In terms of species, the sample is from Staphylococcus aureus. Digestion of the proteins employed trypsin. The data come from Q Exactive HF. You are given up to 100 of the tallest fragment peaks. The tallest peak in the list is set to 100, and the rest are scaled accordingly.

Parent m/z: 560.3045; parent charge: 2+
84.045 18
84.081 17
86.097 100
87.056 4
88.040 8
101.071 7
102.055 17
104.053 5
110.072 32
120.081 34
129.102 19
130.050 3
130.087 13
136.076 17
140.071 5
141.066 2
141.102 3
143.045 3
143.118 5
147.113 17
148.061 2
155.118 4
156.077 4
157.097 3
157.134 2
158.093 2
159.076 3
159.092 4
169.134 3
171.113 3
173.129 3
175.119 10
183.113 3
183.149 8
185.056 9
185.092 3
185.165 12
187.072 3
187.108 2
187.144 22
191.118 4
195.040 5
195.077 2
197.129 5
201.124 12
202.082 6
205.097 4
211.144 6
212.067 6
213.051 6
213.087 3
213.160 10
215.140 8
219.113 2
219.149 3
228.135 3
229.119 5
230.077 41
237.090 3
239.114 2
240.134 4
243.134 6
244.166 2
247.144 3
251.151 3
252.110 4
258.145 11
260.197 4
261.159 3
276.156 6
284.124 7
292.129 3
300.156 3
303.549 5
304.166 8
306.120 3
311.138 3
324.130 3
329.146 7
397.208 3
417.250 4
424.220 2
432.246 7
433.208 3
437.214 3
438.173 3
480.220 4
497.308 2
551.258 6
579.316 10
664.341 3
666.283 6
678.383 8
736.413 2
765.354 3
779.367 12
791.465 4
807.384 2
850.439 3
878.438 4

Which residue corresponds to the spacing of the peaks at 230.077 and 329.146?
A gap of 99.069 fits valine (V), residue mass 99.068.

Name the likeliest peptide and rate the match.
DNVLVFGVEK
Est. probability: 0.99

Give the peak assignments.
m/z 86.10: imm(L/I)
m/z 230.08: b2+
m/z 120.08: imm(F)
m/z 129.10: y1-H2O+
m/z 84.05: imm(E-H2O)
m/z 102.06: imm(E)
m/z 147.11: y1+
m/z 84.08: imm(K-NH3)
m/z 130.09: y1-NH3+
m/z 258.15: y2-H2O+
m/z 579.32: y5+
m/z 678.38: y6+
m/z 304.17: int(VFG)
m/z 88.04: a1+
m/z 432.25: y4+
m/z 329.15: b3+
m/z 276.16: y2+
m/z 212.07: b2-H2O+
m/z 213.05: b2-NH3+
m/z 202.08: a2+
m/z 791.47: y7+
m/z 87.06: imm(N)
m/z 417.25: int(LVFG)
m/z 433.21: int(FGVE)
m/z 311.14: b3-H2O+
m/z 424.22: b4-H2O+

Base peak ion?
Peak at m/z 86.097, assigned imm(L/I): the immonium ion of leucine or isoleucine.